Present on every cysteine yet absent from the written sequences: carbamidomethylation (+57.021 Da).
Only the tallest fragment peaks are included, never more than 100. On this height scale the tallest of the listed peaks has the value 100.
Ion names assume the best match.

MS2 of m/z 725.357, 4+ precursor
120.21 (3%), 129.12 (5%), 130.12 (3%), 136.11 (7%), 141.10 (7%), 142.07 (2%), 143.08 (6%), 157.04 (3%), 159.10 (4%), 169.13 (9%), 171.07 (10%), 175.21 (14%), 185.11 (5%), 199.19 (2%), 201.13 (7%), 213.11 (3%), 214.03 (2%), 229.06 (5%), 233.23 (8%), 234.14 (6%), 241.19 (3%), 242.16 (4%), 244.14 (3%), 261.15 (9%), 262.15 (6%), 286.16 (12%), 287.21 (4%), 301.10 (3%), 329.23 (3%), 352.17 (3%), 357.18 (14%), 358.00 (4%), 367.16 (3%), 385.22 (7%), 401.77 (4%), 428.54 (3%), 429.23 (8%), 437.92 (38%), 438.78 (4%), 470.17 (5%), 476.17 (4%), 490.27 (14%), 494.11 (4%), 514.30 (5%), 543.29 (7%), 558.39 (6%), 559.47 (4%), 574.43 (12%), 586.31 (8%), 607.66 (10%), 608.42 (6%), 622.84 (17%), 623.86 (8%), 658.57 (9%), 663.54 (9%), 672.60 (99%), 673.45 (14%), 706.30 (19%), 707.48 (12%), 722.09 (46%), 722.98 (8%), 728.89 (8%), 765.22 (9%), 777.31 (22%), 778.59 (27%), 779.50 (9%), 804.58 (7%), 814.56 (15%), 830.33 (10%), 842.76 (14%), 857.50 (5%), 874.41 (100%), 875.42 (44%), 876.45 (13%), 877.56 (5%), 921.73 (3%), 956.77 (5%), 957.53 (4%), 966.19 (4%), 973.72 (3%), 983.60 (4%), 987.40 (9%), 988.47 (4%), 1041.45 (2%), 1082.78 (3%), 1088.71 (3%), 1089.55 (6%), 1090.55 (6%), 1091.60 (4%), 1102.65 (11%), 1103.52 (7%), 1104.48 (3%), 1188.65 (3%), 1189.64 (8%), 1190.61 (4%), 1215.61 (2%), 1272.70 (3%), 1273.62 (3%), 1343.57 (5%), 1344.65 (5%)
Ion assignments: 175.21: y1; 490.27: y3; 706.30: y5; 777.31: y6; 874.41: y7; 437.92: y7^2; 987.40: y8; 1102.65: y9; 1215.61: y10; 1272.70: y11; 728.89: y13^2; 586.31: b5; 830.33: b7; 607.66: b11^2; 722.09: b13^2; 286.16: y2-18; 169.13: a2; 672.60: b12^2 or y12^2; 778.59: y14^2 or b14^2; 842.76: b16^2 or y15^2; 120.21: imm F; 159.10: imm W; 875.42: y7 iso1; 988.47: y8 iso1; 1103.52: y9 iso1
Best match: VPHDHPFPSAEEVLAGLDLPASEWER
How sure: near certain, 99%
Other candidates: none
PTMs: none
Molecular formula: C131H192N34O41
Matched intensity: 55%
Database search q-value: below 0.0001
Protein: Methyltransferase type 11 (MSMEI_4202, I7GD84)
Protein positions: 462-487
Taxon: Mycolicibacterium smegmatis
Residues the ladder does not order: V1-H5, P6-F7, P8-E11, E12-V13, L14-A15, S22-E23, W24-E25

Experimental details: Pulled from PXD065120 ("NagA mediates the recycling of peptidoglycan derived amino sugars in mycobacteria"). Source organism: Mycolicibacterium smegmatis. Proteins were digested with trypsin. The instrument was Orbitrap Fusion. Fragments were measured at unit resolution, so match them within 0.5 m/z.